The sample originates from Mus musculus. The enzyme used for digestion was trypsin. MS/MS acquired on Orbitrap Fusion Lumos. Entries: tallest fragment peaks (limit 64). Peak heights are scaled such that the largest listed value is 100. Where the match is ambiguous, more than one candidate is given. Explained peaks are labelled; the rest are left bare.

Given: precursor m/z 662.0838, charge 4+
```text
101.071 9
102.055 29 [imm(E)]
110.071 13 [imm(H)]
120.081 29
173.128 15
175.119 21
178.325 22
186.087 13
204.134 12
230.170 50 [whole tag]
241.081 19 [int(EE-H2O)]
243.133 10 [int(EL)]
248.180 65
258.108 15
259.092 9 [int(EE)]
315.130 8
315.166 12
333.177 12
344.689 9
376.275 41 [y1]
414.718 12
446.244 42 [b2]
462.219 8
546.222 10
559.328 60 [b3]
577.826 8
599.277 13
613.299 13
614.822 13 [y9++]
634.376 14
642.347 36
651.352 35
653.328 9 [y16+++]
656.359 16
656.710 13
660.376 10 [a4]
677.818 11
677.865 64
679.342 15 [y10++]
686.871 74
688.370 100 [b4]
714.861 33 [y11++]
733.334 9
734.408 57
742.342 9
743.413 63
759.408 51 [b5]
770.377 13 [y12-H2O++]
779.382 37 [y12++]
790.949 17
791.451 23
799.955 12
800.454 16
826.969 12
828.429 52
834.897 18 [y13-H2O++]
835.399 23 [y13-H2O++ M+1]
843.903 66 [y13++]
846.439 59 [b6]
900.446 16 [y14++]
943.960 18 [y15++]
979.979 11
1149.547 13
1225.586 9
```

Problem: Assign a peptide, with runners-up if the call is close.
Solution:
  (tmt)-SELQ(deam)ASLEEAEASLEHEEGK(tmt), 0.99

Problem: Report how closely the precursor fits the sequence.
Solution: The deviation from the calculated m/z of 662.0853 is -2.3 ppm.